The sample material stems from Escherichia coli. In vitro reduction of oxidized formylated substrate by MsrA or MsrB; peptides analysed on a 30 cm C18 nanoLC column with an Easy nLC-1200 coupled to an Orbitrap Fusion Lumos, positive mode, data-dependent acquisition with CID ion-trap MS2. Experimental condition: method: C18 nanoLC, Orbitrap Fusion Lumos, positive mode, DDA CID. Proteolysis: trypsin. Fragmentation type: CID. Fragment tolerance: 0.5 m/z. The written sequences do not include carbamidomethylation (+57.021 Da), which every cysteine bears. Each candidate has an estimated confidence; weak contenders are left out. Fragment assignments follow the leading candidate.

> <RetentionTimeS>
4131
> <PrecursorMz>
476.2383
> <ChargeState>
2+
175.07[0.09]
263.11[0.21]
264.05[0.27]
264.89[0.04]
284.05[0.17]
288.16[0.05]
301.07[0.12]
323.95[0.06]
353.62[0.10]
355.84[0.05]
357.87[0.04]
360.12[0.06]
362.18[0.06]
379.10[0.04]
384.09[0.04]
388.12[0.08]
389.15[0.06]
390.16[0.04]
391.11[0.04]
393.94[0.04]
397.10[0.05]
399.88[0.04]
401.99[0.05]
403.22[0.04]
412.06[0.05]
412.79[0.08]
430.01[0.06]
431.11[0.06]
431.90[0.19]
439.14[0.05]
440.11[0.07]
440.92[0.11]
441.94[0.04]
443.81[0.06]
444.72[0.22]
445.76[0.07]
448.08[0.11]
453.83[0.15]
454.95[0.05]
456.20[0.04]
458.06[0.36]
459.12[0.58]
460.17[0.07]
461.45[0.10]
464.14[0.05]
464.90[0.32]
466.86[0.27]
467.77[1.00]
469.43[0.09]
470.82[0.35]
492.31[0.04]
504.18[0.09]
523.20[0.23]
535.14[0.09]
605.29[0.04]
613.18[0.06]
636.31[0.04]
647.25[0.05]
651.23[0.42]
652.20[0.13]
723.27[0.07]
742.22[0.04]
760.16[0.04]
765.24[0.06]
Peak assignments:
175.07: y1 +R
288.16: y2 +I
389.15: y3 +T
504.18: y4 +D
651.23: y5 +F
765.24: y6 +N
301.07: b2 +WN
448.08: b3 +F
284.05: b2-NH3
431.11: b3-NH3
647.25: b5-NH3
760.16: b6-NH3
535.14: a4
652.20: y5 iso1
Candidate peptides: {"WNFDTIR": "high, 99%"}
Elemental formula: C44H62N12O12; Bond coverage: 6 of 6; Protein: Uncharacterized protein YejA (yejA, P33913); Order taken from the database: none